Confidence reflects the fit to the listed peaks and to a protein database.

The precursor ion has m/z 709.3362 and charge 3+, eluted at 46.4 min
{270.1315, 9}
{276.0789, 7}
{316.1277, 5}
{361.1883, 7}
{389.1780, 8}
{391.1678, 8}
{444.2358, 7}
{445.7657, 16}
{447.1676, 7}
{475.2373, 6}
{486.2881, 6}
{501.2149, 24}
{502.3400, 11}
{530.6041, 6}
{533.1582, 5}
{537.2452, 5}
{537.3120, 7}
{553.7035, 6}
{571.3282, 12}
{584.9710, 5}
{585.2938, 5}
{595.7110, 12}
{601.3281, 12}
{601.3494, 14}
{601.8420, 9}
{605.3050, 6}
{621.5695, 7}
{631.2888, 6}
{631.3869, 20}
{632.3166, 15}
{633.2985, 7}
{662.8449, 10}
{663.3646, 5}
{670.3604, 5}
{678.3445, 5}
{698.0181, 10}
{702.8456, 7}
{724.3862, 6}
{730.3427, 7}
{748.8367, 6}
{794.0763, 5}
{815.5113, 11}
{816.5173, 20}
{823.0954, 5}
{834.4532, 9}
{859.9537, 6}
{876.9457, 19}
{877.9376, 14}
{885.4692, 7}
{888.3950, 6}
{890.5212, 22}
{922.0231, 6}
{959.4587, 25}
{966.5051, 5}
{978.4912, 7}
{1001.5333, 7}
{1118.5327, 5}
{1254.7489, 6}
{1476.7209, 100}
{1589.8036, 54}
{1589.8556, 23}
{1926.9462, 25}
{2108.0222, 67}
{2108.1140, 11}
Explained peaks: y4 at 502.3400, y5 at 631.3869, y7 at 815.5113, y11(2+) at 601.3281, y13 at 1476.7209, y14 at 1589.8036, y15(2+) at 876.9457, y17 at 1926.9462, b5 at 537.2452, y13-NH3(2+) at 730.3427, b6-H2O at 632.3166, b6-NH3 at 633.2985
Match: QASSYIC(cam)DAGEELAELNKK (prob. 90%)
Modifications: carbamidomethylation on C7; Theoretical neutral mass: 2124.9997 Da; Matched intensity: 35%; Bond coverage: 8 of 18; Precursor neutral mass: 2124.987 Da

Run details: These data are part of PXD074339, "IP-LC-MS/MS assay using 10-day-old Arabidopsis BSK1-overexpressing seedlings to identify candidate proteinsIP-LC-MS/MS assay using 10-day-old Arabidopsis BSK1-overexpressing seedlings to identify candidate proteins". The sample under study is from Arabidopsis thaliana. Sample details: material: seedlings; time: 10 days; extract: anti-GFP immunoprecipitation. Protein digestion was performed with trypsin. Note that the data were acquired on timsTOF Pro with CID fragmentation.